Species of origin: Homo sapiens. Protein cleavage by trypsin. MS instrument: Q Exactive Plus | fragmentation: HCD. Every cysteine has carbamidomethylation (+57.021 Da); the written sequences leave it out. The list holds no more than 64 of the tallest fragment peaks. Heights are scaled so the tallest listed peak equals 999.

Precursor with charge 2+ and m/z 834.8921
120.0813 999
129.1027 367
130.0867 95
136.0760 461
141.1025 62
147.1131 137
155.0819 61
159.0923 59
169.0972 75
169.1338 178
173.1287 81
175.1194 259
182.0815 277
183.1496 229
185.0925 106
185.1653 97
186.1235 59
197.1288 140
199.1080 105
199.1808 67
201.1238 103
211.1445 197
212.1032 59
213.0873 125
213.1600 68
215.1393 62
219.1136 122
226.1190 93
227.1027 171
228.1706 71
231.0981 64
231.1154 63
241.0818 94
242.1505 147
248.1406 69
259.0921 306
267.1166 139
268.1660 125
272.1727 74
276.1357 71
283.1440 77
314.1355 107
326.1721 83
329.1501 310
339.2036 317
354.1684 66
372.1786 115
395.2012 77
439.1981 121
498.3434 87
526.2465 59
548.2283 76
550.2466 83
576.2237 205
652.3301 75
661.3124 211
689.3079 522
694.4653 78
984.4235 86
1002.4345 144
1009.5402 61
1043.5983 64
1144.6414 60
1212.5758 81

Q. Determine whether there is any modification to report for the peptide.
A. None to report.

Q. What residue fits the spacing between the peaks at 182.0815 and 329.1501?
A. Peak-to-peak difference 147.0686; matches phenylalanine (F), residue mass 147.0684.

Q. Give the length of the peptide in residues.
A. A total of 14 residues.

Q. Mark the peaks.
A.
ion	m/z
imm F	120.0813
imm Y	136.0760
y1	182.0815
a2	267.1166
internal PES	314.1355
y2	329.1501
internal PLQ	339.2036
internal GSHI	395.2012
y3-H2O	439.1981
a5	548.2283
b10++	550.2466
b5	576.2237
internal PESPLQ	652.3301
a6	661.3124
b6	689.3079
b9-H2O	984.4235
b9	1002.4345
b11	1212.5758

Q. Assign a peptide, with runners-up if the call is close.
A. YMGSHIPESPLQFY (near certain)